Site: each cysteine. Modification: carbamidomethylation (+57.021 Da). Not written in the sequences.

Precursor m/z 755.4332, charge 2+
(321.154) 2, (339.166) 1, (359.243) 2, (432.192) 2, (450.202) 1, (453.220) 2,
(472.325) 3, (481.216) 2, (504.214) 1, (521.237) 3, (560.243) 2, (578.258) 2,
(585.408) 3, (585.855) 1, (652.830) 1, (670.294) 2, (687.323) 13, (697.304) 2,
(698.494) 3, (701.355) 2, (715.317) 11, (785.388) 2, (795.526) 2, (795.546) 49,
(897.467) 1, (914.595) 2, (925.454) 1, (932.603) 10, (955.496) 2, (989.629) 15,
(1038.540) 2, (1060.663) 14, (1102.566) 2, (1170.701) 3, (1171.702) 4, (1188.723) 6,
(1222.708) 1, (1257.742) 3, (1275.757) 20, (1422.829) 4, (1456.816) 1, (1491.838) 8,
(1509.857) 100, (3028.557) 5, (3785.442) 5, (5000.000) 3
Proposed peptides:
#1 SFSQAGHPLLLIAR | 50%
#2 SFSQAGHPLLLLAR | 50%
Leucine and isoleucine cannot be told apart here.
Marked peaks for the leading candidate: y3 (359.24), y4 (472.33), y5 (585.41), y6 (698.49), y7 (795.55), y8 (932.60), y9 (989.63), y10 (1060.66), y11 (1188.72), y12 (1275.76), y13 (1422.83), b4 (450.20), b5 (521.24), b6 (578.26), b7 (715.32), b9 (925.45), b10 (1038.54), y11-17 (1171.70), y12-18 (1257.74), b4-18 (432.19), b5-17 (504.21), b6-18 (560.24), b7-18 (697.30), a7 (687.32), prec (1509.86)

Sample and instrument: Species sampled: Adineta vaga. The sample: material: whole animal soluble protein extract. Digest: trypsin. Mass spectrometer used: timsTOF Pro.